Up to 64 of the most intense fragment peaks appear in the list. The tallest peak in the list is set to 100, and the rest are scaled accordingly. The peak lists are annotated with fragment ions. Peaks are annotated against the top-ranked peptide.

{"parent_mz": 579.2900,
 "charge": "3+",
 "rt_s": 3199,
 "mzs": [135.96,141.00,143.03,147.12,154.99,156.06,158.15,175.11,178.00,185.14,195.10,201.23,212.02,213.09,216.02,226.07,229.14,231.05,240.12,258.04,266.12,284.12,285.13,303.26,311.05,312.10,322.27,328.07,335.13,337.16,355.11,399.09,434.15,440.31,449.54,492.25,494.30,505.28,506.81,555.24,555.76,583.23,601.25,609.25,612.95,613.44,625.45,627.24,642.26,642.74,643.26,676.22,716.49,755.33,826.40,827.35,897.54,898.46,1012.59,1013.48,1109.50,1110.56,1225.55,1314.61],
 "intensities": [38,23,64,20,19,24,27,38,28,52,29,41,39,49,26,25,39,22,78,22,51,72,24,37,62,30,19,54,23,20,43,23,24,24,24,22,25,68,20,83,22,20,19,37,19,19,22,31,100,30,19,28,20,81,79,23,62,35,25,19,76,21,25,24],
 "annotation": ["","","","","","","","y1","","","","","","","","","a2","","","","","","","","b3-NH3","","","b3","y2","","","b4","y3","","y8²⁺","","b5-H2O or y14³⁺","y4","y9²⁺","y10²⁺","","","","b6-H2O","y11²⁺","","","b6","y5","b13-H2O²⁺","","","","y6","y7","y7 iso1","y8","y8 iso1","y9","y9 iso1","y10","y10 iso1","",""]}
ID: (cam)-QAAAIDPDAALHAVC(cam)R [medium, 70%]
Observed mass: 1734.848 Da

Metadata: The sample was digested using trypsin. The spectra were recorded with HCD fragmentation. MS2 resolution: low (0.5 m/z tolerance).